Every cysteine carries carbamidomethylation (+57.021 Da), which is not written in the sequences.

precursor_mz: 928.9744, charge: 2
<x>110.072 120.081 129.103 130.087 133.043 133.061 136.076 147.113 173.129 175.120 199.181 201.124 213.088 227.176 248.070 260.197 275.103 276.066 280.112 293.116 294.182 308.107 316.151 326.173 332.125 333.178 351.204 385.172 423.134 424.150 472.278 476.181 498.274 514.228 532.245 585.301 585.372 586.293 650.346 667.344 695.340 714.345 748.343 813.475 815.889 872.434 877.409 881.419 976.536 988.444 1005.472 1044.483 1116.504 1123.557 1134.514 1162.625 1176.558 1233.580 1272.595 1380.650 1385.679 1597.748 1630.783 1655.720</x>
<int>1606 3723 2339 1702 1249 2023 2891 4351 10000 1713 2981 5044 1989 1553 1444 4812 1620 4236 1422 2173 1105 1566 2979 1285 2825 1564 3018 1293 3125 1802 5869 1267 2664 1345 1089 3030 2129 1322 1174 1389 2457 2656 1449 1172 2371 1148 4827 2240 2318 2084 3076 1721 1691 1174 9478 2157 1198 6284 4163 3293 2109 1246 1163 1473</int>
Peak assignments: 147.11 y1 | 260.20 y2 | 472.28 y4 | 813.48 y7 | 976.54 y8 | 1162.63 y9 | 650.35 y10++ | 1630.78 y13 | 815.89 y13++ | 872.43 y14++ | 227.18 b2 | 695.34 b6 | 881.42 b7 | 1044.48 b8 | 1272.60 b10 | 1385.68 b11 | 1597.75 b13 | 129.10 y1-H2O | 130.09 y1-NH3 | 199.18 a2 | 667.34 a6 | 326.17 internal DLP | 110.07 immonium H | 136.08 immonium Y
Peptide call: IISDEHWYLDLPDLK
Posterior probability: 0.99
Modifications: none | Calculated monoisotopic mass: 1855.9356 Da | Precursor error: -0.7 ppm | Share of listed intensity explained: 34% | Backbone bonds with an ion: 10 of 14 | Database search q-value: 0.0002 | Protein: M-phase phosphoprotein 6 (MPHOSPH6, A0A8V0XXU2) | Position in protein: 112-126 | Organism: Gallus gallus | Precursor neutral mass: 1855.934 Da
Probable co-eluting peptide: SIDCFVEQYESFGFK/2 at m/z 928.41, with 201.12 b2 | 294.18 y2 | 316.15 b3 | 351.20 y3 | 476.18 b4 | 498.27 y4 | 585.30 y5 | 714.35 y6 | 877.41 y7 | 1005.47 y8 | 1134.51 y9 | 1233.58 y10 | 1380.65 y11 | 1655.72 y13

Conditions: Proteins were proteolysed with trypsin. Setup: Q Exactive, HCD.